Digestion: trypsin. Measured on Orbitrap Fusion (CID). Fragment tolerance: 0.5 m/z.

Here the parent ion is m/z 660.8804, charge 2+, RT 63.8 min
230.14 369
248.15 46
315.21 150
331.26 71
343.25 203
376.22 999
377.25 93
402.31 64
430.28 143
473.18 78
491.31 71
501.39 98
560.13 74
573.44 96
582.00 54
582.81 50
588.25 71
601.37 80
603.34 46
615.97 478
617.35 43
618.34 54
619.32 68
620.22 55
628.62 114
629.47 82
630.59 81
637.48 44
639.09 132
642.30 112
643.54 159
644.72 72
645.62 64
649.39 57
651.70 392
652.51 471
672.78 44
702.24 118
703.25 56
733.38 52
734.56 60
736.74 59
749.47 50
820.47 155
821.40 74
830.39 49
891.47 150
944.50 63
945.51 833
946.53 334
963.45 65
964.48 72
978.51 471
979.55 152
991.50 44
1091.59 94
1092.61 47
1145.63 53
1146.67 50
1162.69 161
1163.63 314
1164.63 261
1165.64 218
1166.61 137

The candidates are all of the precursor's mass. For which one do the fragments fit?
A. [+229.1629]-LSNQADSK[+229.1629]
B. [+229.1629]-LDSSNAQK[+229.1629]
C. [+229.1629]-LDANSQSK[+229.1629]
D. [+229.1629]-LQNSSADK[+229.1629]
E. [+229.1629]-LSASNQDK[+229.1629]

It is E, [+229.1629]-LSASNQDK[+229.1629]. Tally of matched b and y ions: 8 for A, 4 for B, 5 for C, 9 for D and 14 for E.

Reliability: 0.99
Interpreted peaks:
315.21	a1
343.25	b1
376.22	y1
377.25	y1 M+1
402.31	a2
430.28	b2
491.31	y2
501.39	b3
588.25	b4
601.37	y3-H2O
619.32	y3
651.70	precursor-H2O^2+
733.38	y4
820.47	y5
821.40	y5 M+1
830.39	b6
891.47	y6
945.51	b7
946.53	b7 M+1
978.51	y7
979.55	y7 M+1